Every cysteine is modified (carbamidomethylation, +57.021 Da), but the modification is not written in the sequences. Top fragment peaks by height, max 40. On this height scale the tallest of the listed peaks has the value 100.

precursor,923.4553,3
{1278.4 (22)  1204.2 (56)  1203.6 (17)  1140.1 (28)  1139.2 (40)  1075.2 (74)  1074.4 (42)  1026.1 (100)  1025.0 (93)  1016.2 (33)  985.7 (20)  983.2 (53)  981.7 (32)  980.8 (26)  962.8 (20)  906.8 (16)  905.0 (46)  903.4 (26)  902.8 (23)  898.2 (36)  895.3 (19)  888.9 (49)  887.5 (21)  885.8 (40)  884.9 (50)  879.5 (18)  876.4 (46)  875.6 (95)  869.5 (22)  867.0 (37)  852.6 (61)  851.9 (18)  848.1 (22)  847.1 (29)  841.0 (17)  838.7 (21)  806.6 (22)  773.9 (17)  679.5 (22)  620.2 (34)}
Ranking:
* [Carbamyl]-ATFEEVSVLGFEEFDKAVKEHEGK [0.30]
Neutral mass: 2767.344 Da
Peak labels: y14++ 847.1, y22+++ 851.9, y15++ 875.6, y8-H2O+ 879.5, y17++ 981.7, y18++ 1025.0, y19++ 1074.4, y20++ 1139.2, y21++ 1203.6

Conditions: Organism(s): Mus musculus. Proteomic study of mouse soleus muscle under altered gravity (spaceflight, hypergravity and hindlimb unloading) to find gravity-responsive proteins linked to muscle and bone loss. Muscles from male C57BL/6J mice were analysed against matched controls, and soluble and insoluble protein fractions appear to have been measured separately. Soleus muscle proteins, apparently split into soluble and insoluble fractions, tryptic digestion, LC-MS/MS data-dependent acquisition on LTQ Orbitrap Elite; Mascot search against UniProt, 1% FDR; label-free quantification in Progenesis. enzyme=trypsin. Acquired on LTQ Orbitrap Elite with CID. Fragment tolerance: 0.5 m/z.